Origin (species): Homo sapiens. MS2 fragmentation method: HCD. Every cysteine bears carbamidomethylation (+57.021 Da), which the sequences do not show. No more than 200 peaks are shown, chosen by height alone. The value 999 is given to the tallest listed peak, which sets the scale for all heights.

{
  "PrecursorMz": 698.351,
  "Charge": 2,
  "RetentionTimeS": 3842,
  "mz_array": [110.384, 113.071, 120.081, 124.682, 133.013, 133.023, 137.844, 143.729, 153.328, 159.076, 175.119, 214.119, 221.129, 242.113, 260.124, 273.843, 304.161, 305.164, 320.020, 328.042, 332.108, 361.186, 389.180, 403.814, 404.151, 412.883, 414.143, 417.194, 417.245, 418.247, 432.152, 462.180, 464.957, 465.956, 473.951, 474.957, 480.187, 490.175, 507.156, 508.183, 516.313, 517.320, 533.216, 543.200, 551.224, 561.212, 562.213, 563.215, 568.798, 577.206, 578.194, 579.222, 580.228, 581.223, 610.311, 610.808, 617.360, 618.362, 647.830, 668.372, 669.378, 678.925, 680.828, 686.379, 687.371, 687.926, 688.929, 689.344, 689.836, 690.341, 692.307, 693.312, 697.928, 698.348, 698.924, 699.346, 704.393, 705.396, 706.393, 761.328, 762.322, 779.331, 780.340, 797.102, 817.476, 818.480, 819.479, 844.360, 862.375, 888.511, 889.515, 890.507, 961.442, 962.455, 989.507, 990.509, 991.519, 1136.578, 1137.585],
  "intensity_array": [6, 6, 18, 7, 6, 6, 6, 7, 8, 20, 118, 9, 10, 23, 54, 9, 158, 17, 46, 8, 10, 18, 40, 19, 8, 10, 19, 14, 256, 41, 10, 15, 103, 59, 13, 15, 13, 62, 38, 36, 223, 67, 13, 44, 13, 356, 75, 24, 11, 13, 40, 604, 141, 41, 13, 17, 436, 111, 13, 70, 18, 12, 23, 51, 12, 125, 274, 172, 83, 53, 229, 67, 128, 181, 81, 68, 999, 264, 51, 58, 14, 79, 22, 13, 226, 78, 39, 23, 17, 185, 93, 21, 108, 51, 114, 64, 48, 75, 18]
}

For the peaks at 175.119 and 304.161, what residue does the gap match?
Observed 129.042, residue mass 129.043, matched to glutamate (E).

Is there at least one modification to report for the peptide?
Yes, it is modified: acetylation on the N-terminus.

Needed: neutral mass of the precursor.
In daltons, 1394.687, from (m/z − 1.00728) × 2.

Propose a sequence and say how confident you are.
1) [Acetyl]-GTFCALSTVLER (0.99)

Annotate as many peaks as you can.
y(1) at 175.119; y(2) at 304.161; y(3) at 417.245; y(4) at 516.313; y(5) at 617.360; y(6) at 704.393; y(7) at 817.476; y(8) at 888.511; b(4) at 508.183; b(5) at 579.222; b(6) at 692.307; b(7) at 779.331; y(6)-H2O at 686.379; y(6)-NH3 at 687.371; b(4)-H2O at 490.175; b(5)-H2O at 561.212; b(7)-H2O at 761.328; b(8)-H2O at 862.375; b(9)-H2O at 961.442; a(4) at 480.187; a(5) at 551.224; p-H2O++ at 689.344; p-NH3++ at 689.836; p++ at 698.348; imm. F at 120.081; y(2) iso1 at 305.164; y(3) iso1 at 418.247; y(4) iso1 at 517.320; b(5)-H2O iso1 at 562.213; b(5)-H2O iso2 at 563.215; b(5) iso1 at 580.228; y(5) iso1 at 618.362; p-NH3++ iso1 at 690.341; b(6) iso1 at 693.312; y(6) iso1 at 705.396; y(6) iso2 at 706.393; b(7) iso1 at 780.340; y(7) iso1 at 818.480; y(7) iso2 at 819.479; y(8) iso1 at 889.515

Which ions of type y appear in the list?
y1, y2, y3, y4, y5, y6, y7 and y8.